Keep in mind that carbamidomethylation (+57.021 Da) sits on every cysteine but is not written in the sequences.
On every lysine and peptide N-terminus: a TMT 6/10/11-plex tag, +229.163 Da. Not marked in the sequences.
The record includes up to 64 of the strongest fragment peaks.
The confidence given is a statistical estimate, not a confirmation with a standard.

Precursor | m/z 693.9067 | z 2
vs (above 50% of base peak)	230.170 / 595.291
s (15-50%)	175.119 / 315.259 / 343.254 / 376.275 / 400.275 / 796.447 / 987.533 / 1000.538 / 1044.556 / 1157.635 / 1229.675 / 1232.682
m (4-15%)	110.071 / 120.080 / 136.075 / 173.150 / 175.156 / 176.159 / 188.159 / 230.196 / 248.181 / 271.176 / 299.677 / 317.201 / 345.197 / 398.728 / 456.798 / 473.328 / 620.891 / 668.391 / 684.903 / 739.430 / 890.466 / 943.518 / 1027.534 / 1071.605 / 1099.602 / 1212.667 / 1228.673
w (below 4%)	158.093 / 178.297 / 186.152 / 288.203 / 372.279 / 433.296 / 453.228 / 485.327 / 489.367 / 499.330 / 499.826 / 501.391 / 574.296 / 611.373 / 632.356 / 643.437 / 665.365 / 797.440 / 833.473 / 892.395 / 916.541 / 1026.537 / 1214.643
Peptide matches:
  LGPGGGAGFGVLR (99%)
Molecular formula: C60[13C]4H104N17[15N]O16
Monoisotopic mass: 1385.7982 Da
Bond coverage: 10 of 12
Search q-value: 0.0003
Protein: PHD finger protein 23 (Phf23, Q8BSN5)
Position in protein: 187-199
Taxon: Mus musculus
Peaks accounted for:
120.080,Imm-F
158.093,y_1-NH3
175.119,y_1
230.170,whole tag
271.176,y_2-NH3
288.203,y_2
315.259,a_1
343.254,b_1
372.279,a_2
400.275,b_2
611.373,b_5
668.391,b_6
684.903,prec-H2O^2+
739.430,b_7
796.447,b_8
943.518,b_9
987.533,y_11
1000.538,b_10
1027.534,y_12-NH3
1044.556,y_12
1071.605,a_11
1099.602,b_11

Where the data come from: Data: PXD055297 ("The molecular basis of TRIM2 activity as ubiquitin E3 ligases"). The study covers Homo sapiens and Mus musculus. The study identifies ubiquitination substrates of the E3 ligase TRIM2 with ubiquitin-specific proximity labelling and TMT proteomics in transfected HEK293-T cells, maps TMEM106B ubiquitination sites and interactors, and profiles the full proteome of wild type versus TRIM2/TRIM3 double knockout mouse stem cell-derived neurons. Experimental condition: method: TMT isobaric labelling, high pH reversed-phase fractionation, nanoLC-MS/MS DDA; fraction: fraction 3. The sample was digested using trypsin. Frag. method: HCD.